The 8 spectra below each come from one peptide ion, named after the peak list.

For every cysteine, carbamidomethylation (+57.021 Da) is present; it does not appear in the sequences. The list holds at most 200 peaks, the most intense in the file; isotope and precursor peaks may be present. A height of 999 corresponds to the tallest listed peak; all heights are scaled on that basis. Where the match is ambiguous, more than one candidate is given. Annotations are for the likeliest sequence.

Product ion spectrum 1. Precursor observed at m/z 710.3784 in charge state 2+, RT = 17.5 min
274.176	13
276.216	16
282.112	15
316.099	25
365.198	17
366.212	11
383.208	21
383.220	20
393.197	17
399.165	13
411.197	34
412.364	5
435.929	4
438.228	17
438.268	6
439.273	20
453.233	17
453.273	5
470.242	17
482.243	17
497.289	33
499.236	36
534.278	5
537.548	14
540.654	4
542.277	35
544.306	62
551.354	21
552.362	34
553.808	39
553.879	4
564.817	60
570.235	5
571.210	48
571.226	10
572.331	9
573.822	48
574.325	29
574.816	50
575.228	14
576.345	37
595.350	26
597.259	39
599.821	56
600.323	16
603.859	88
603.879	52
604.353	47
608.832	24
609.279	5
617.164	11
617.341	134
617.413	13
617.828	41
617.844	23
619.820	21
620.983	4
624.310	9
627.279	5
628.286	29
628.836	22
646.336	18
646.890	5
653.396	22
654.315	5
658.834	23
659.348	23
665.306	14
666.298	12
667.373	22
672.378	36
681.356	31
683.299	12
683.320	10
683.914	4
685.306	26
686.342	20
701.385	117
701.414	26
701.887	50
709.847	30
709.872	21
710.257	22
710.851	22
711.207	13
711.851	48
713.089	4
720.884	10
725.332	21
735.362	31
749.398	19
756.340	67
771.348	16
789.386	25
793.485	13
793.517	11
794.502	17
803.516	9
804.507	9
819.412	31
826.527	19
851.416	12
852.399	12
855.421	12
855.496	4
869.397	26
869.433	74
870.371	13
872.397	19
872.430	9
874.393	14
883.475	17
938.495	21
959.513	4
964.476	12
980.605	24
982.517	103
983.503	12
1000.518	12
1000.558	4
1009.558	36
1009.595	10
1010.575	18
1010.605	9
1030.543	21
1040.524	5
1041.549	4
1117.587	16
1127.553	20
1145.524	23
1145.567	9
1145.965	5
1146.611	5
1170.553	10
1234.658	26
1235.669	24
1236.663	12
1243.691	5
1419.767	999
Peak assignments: 438.268 [y3], 551.354 [y4], 793.485 [y6], 1009.558 [y8], 1146.611 [y9], 573.822 [y9++], 411.197 [b4], 627.279 [b6], 869.397 [b8], 1145.567 [b10], 964.476 [b9-H2O], 1127.553 [b10-H2O], 701.385 [parent-H2O++], 574.325 [y9++ isotope], 701.887 [parent-H2O++ isotope]
Candidate: SVSHSEELLYKK (prob. 90%)
Mods: none
Calculated mass: 1418.7405 Da
Stretches of unproven order: S1-S3, S5-E6, E7-L8

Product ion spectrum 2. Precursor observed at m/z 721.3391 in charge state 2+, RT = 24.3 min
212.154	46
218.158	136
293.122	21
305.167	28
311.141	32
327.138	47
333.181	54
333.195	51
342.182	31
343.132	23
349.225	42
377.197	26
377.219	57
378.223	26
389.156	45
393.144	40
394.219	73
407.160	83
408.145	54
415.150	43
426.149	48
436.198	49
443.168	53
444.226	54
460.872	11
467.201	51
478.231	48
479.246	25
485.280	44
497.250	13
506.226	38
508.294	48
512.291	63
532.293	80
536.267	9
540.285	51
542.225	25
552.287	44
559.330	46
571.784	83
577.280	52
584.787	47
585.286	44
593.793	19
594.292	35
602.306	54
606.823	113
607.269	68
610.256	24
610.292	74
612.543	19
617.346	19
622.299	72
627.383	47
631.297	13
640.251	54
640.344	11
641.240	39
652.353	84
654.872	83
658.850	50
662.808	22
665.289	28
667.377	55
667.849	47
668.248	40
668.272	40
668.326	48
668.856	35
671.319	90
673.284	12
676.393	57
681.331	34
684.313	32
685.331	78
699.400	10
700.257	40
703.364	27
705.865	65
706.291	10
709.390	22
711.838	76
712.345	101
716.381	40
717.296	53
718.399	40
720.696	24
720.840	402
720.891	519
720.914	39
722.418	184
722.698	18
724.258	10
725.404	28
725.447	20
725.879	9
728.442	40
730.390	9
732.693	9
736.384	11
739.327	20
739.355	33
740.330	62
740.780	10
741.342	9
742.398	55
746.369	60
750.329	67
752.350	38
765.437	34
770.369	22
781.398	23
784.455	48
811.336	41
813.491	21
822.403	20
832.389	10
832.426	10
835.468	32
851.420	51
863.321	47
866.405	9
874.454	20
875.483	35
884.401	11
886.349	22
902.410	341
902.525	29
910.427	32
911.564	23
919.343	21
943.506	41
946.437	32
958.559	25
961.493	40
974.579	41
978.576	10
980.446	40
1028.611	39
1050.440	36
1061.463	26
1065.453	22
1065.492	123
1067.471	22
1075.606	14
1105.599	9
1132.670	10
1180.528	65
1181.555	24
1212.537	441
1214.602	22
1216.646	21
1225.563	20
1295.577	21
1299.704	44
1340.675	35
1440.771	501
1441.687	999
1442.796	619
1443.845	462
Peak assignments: 333.181 [y3], 610.292 [y5], 739.327 [y6], 902.410 [y7], 1065.453 [y8], 1212.537 [y9], 377.219 [b3], 540.285 [b4], 703.364 [b5], 832.389 [b6], 946.437 [b7], 1295.577 [b10], 478.231 [y4-H2O], 884.401 [y7-H2O], 685.331 [b5-H2O], 349.225 [a3], 512.291 [a4], 712.345 [parent-H2O++], 378.223 [b3 isotope]
Candidate: TKFYYENYDAK (prob. 90%)
Mods: none
Calculated mass: 1440.6561 Da
Stretches of unproven order: T1-K2, D9-A10

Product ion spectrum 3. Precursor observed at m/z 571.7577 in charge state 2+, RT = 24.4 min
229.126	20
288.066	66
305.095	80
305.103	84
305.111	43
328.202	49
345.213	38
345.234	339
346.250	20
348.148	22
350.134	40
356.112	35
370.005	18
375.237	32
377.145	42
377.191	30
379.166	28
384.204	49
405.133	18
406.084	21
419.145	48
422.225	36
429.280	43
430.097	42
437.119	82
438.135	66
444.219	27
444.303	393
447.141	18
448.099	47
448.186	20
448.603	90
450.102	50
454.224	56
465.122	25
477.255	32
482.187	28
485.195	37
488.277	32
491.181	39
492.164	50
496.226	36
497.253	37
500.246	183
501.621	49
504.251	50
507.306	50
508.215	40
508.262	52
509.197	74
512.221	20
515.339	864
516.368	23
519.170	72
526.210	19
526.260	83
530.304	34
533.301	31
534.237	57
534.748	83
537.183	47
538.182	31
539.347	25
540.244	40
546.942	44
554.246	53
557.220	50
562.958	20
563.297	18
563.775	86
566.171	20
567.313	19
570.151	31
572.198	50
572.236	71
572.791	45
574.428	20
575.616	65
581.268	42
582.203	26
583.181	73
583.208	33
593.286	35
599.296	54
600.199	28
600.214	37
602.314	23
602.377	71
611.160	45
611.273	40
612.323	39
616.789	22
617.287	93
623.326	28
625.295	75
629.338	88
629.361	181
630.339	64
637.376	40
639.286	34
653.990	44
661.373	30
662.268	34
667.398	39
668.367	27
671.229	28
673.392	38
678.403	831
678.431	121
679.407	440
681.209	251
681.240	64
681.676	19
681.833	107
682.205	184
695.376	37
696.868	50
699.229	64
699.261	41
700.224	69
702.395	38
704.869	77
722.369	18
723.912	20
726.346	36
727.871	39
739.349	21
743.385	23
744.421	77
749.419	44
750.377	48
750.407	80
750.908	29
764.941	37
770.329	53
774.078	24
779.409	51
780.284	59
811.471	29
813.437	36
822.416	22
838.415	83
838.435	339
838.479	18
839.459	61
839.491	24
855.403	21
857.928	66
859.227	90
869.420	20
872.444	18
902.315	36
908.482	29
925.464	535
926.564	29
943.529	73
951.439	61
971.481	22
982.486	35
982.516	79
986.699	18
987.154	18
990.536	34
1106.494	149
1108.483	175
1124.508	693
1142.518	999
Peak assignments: 345.234 [y3], 444.303 [y4], 515.339 [y5], 678.403 [y6], 838.435 [y7], 925.464 [y8], 982.486 [y9], 305.095 [b3], 465.122 [b4], 699.229 [b6], 328.202 [y3-NH3], 661.373 [y6-NH3], 454.224 [y8-H2O++], 681.209 [b6-H2O], 780.284 [b7-H2O], 1142.518 [parent], 679.407 [y6 isotope]
Candidate: CGSCYAVGLR (prob. 99%)
Mods: only the fixed ones
Calculated mass: 1141.5008 Da
Stretches of unproven order: G8-R10

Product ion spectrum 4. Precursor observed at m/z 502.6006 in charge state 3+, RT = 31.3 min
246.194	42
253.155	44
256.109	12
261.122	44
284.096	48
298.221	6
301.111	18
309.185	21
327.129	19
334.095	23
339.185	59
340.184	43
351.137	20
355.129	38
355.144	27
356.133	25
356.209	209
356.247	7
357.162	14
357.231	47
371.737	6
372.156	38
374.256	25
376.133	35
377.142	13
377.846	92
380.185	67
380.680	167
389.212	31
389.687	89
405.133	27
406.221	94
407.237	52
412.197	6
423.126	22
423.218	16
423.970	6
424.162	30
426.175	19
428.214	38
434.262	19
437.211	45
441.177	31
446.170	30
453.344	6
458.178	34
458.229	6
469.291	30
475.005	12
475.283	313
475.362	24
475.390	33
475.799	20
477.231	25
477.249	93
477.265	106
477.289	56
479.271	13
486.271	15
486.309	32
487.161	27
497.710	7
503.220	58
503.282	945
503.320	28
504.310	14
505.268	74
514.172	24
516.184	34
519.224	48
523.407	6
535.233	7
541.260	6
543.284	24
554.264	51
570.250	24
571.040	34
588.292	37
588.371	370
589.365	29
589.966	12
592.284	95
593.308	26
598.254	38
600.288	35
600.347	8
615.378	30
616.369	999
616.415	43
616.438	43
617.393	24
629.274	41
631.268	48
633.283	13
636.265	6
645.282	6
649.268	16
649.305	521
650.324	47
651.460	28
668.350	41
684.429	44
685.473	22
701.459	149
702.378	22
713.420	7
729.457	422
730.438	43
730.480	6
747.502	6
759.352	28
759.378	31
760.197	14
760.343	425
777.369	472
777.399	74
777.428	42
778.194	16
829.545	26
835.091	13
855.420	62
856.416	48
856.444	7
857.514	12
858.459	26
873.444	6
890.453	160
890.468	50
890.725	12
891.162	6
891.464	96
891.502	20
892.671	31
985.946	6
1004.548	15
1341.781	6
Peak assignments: 406.221 [y3], 592.284 [y5], 649.305 [y6], 777.369 [y7], 890.453 [y8], 356.209 [b3], 616.369 [b5], 729.457 [b6], 857.514 [b7], 759.352 [y7-H2O], 760.343 [y7-NH3], 380.185 [y7-H2O++], 339.185 [b3-NH3], 588.371 [a5], 701.459 [a6], 372.156 [internal-QGDA]
Candidate: RAQFILQGDACVK (prob. 99%)
Mods: only the fixed ones
Calculated mass: 1504.7820 Da
Stretches of unproven order: R1-Q3, F4-I5, D9-A10, C11-K13

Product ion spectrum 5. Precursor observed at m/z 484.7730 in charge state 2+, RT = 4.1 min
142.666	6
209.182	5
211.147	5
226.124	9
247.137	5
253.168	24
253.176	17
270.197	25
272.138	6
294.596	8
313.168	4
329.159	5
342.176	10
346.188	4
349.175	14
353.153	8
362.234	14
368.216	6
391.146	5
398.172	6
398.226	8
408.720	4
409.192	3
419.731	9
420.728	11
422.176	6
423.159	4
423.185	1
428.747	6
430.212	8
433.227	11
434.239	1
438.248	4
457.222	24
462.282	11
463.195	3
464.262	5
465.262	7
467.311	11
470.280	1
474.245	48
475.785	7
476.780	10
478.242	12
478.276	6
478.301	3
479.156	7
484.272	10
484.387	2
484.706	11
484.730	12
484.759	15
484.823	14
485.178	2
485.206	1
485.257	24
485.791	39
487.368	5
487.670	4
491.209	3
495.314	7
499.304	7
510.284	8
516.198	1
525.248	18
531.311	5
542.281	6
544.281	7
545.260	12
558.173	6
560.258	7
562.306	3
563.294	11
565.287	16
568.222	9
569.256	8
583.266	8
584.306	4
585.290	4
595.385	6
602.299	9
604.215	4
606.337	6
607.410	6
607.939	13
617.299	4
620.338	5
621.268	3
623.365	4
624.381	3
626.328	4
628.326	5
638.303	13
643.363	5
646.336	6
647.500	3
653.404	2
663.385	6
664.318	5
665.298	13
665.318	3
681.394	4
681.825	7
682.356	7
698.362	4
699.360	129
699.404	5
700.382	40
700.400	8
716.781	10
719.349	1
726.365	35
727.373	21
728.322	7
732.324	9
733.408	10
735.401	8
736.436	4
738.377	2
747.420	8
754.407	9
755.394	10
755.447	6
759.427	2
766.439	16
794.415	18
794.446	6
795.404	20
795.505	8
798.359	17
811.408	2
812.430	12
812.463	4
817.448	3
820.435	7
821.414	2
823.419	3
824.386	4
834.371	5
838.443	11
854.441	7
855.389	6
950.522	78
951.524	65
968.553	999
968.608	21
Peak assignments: 346.188 [y3], 474.245 [y4], 602.299 [y5], 699.360 [y6], 270.197 [b2], 495.314 [b4], 623.365 [b5], 794.415 [b7], 272.138 [y2-NH3], 329.159 [y3-NH3], 457.222 [y4-NH3], 838.443 [y7-NH3], 253.168 [b2-NH3], 478.276 [b4-NH3], 606.337 [b5-NH3], 467.311 [a4]
Candidate: IRPQQGNR (prob. 90%)
Mods: none
Calculated mass: 967.5312 Da
Stretches of unproven order: I1-R2, G6-N7

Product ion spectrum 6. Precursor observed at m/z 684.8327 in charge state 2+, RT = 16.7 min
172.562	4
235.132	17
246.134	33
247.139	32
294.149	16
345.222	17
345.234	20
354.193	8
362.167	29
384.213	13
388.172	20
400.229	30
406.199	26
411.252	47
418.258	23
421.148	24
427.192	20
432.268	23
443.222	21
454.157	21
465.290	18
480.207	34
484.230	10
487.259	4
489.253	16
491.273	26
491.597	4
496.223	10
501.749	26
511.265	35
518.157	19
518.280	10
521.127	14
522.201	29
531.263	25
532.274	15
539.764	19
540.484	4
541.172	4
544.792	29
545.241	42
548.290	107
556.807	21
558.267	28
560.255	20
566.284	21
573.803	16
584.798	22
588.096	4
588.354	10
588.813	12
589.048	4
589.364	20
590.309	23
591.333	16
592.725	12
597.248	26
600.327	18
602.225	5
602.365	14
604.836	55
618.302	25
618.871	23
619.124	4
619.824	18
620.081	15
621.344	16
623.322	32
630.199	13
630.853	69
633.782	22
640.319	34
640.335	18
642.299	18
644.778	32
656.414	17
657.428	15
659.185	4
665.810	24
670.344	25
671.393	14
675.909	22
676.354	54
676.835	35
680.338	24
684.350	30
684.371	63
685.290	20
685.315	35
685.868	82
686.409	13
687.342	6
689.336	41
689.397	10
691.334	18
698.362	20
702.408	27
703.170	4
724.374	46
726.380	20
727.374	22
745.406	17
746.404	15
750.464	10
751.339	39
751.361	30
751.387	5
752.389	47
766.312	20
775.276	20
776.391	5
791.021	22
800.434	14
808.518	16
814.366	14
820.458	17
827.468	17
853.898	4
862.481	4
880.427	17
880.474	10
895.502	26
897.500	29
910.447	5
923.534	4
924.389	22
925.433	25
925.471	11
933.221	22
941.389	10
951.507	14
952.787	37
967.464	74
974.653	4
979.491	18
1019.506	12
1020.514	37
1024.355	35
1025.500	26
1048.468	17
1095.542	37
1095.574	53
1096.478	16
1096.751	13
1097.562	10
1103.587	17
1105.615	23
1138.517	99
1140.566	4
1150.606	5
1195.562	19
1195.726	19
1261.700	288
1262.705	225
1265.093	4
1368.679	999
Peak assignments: 345.222 [y3], 680.338 [y6], 751.361 [y7], 880.427 [y8], 967.464 [y9], 484.230 [y9++], 1095.542 [y10], 548.290 [y10++], 489.253 [b4], 618.302 [b5], 689.336 [b6], 443.222 [y4-NH3], 539.764 [y10-NH3++], 384.213 [b3-H2O], 246.134 [a2], 1368.679 [parent]
Candidate: CIKSEAYGDAVR (prob. 90%)
Mods: only the fixed ones
Calculated mass: 1367.6503 Da
Stretches of unproven order: C1-I2, Y7-D9, A10-R12

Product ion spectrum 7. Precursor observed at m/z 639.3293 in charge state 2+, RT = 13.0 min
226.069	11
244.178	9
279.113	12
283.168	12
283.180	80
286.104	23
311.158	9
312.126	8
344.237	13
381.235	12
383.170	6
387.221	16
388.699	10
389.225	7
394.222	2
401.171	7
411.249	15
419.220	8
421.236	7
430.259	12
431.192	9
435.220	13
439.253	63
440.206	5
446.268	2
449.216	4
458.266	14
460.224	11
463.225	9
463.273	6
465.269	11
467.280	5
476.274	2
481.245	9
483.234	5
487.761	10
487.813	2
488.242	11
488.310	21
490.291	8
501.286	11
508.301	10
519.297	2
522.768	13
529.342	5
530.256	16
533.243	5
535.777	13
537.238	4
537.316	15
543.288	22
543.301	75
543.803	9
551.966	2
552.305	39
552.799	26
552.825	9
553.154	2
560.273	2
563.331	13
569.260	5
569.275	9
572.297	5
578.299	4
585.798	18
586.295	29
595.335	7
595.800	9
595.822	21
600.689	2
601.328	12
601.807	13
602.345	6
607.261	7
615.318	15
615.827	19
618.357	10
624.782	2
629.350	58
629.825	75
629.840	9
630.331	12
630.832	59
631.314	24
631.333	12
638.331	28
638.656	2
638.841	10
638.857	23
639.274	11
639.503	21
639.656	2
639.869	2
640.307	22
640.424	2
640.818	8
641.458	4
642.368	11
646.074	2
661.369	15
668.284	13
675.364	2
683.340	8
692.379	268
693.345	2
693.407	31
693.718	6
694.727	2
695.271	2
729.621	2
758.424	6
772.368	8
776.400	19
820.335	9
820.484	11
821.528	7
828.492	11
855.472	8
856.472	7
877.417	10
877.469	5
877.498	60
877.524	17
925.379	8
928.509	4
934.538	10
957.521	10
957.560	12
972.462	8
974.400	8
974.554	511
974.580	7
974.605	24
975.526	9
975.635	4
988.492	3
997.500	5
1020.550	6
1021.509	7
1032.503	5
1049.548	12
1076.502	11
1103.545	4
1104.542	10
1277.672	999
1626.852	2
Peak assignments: 508.301 [y4], 595.335 [y5], 692.379 [y6], 820.484 [y7], 877.498 [y8], 439.253 [y8++], 974.554 [y9], 552.305 [y10++], 595.822 [y11++], 401.171 [b4], 586.295 [b6], 683.340 [b7], 1032.503 [b10], 1103.545 [b11], 578.299 [y5-NH3], 675.364 [y6-NH3], 957.521 [y9-NH3], 543.288 [y10-H2O++], 286.104 [b3-H2O], 569.260 [b6-NH3], 1277.672 [parent], 283.180 [internal-PGK], 630.331 [internal-PGKPSY]
Candidate: SSEPGKPSYVAR (prob. 90%)
Mods: none
Calculated mass: 1276.6412 Da
Stretches of unproven order: Y9-V10

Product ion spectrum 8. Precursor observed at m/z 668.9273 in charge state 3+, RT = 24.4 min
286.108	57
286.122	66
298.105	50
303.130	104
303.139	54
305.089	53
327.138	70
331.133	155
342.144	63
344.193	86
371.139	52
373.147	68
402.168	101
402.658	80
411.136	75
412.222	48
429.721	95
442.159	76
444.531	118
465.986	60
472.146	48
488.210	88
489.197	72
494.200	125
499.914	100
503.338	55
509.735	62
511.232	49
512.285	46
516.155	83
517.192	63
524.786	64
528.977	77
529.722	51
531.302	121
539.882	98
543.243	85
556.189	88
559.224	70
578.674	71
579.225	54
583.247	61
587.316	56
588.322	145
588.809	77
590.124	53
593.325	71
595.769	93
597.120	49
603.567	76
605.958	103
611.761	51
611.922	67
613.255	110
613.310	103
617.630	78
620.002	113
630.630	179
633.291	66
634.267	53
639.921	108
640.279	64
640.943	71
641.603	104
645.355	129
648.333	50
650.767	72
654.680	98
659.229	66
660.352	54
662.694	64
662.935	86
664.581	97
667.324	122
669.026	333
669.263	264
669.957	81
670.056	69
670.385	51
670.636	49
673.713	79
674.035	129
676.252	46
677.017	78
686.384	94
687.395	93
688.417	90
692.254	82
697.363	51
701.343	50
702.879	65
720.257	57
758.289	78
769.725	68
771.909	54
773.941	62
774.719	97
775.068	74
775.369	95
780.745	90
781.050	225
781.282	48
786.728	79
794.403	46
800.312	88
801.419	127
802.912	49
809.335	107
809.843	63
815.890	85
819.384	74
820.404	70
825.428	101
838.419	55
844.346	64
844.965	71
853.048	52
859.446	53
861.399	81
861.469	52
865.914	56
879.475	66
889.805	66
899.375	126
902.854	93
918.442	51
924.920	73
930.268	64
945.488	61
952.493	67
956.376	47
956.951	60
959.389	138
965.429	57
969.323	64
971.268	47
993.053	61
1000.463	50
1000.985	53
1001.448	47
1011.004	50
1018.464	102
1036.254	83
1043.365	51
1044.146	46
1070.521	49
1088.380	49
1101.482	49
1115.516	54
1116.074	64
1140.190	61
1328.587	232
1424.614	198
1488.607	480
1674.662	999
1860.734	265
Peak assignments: 587.316 [y5], 686.384 [y6], 801.419 [y7], 429.721 [y8++], 1018.464 [y9], 509.735 [y9++], 583.247 [y10++], 1328.587 [y11], 1488.607 [y12], 809.335 [y13++], 1674.662 [y14], 1860.734 [y16], 959.389 [y17++], 639.921 [y17+++], 331.133 [b4], 517.192 [b6], 1000.463 [y9-H2O], 1001.448 [y9-NH3], 800.312 [y13-H2O++], 659.229 [b7-H2O], 969.323 [b9-H2O], 489.197 [a6], 662.935 [parent-H2O+++], 809.843 [y13++ isotope]
Candidate: SGGEGECYM[Oxidation]CGDVGHFAR (prob. 90%)
Mods: oxidation on M9
Calculated mass: 2003.7560 Da
Stretches of unproven order: G3-E4, G14-R18

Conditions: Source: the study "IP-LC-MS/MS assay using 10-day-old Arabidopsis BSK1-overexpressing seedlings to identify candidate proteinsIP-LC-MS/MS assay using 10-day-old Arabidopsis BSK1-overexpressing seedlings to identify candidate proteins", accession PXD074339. Material from Arabidopsis thaliana was analysed. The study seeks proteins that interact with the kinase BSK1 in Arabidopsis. Sample conditions: material: seedlings; time: 10 days; extract: anti-GFP immunoprecipitation. Digestion: trypsin. Fragmentation by CID; spectra measured on timsTOF Pro.